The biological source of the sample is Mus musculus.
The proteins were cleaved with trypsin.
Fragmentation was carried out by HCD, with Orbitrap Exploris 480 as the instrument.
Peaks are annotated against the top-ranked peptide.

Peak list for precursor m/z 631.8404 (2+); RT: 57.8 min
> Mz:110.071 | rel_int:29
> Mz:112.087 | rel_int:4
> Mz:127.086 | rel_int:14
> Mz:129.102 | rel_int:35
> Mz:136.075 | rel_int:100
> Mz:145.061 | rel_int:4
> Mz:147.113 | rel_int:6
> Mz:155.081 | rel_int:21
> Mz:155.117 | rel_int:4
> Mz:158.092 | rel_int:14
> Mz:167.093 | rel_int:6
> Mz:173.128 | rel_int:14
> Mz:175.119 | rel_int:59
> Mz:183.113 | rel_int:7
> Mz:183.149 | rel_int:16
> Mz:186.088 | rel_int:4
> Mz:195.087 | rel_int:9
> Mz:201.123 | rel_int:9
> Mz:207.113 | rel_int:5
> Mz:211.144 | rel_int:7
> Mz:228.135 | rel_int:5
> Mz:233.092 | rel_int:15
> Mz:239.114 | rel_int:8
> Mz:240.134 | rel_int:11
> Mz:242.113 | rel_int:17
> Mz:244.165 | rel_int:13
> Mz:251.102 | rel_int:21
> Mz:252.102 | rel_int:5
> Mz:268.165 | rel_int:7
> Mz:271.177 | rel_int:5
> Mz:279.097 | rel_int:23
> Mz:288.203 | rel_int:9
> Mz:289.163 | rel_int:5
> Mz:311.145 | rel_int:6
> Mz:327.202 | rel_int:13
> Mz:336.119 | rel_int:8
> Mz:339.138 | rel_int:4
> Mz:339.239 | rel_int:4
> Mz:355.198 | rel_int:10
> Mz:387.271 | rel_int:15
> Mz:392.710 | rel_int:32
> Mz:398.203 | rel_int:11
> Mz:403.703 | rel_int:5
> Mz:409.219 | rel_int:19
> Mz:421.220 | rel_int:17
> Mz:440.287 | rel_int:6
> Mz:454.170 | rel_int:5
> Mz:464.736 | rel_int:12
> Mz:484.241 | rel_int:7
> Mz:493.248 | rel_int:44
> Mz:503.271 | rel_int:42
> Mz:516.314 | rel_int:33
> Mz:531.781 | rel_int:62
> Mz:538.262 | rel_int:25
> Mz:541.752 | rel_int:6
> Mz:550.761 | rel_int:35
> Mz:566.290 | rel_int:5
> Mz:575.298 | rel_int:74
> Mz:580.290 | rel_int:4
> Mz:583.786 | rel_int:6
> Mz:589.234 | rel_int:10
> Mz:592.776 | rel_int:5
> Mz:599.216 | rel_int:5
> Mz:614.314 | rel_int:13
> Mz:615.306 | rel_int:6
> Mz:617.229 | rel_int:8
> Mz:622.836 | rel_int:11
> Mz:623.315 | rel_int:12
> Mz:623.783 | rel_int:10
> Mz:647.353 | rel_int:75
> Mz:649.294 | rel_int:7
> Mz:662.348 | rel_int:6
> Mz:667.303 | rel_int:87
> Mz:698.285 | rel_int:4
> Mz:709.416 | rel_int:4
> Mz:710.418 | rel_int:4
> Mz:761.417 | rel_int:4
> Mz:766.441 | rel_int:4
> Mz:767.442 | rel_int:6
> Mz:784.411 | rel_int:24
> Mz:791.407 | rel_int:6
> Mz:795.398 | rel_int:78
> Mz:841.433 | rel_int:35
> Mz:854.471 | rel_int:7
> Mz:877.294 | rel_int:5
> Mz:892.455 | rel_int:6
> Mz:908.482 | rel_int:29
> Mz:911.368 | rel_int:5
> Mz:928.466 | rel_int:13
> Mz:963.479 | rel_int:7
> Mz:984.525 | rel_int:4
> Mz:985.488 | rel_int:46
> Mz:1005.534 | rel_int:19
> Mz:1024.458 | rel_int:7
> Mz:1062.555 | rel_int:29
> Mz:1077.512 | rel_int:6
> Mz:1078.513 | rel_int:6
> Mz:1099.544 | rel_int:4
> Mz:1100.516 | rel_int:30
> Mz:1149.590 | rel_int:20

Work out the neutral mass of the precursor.
The expression (m/z − 1.00728) × 2 evaluates to 1261.666 Da.

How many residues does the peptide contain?
The peptide has 11 residues.

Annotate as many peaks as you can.
175.12 -> y(1) +R | 409.22 -> y(3) +YA | 538.26 -> y(4) +E | 667.30 -> y(5) +E | 795.40 -> y(6) +K | 398.20 -> y(6)++ | 908.48 -> y(7) +L | 1005.53 -> y(8) +P | 503.27 -> y(8)++ | 1062.56 -> y(9) +G | 531.78 -> y(9)++ | 1149.59 -> y(10) +S | 575.30 -> y(10)++ | 201.12 -> b(2) +LS | 355.20 -> b(4) +GP | 158.09 -> y(1)-NH3 | 649.29 -> y(5)-H2O | 566.29 -> y(10)-H2O++ | 183.11 -> b(2)-H2O | 240.13 -> b(3)-H2O | 173.13 -> a(2) | 327.20 -> a(4) | 622.84 -> precursor-H2O++ | 127.09 -> internal GP-CO | 145.06 -> internal SG | 155.08 -> internal GP | 183.15 -> internal PL-CO | 211.14 -> internal PL | 242.11 -> internal SGP | 268.17 -> internal GPL | 339.24 -> internal PLK | 112.09 -> Imm-R-NH3 | 136.08 -> Imm-Y

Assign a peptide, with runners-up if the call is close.
LSGPLKEEYAR
Posterior probability: 99%
Likely interfering peptide: YDGSGHMEVLR, 2+, precursor 632.29. Ions: 279.10 -> b(2) | 288.20 -> y(2) | 336.12 -> b(3) | 387.27 -> y(3) | 516.31 -> y(4) | 617.23 -> b(6) | 647.35 -> y(5) | 784.41 -> y(6) | 841.43 -> y(7) | 928.47 -> y(8) | 985.49 -> y(9) | 1100.52 -> y(10)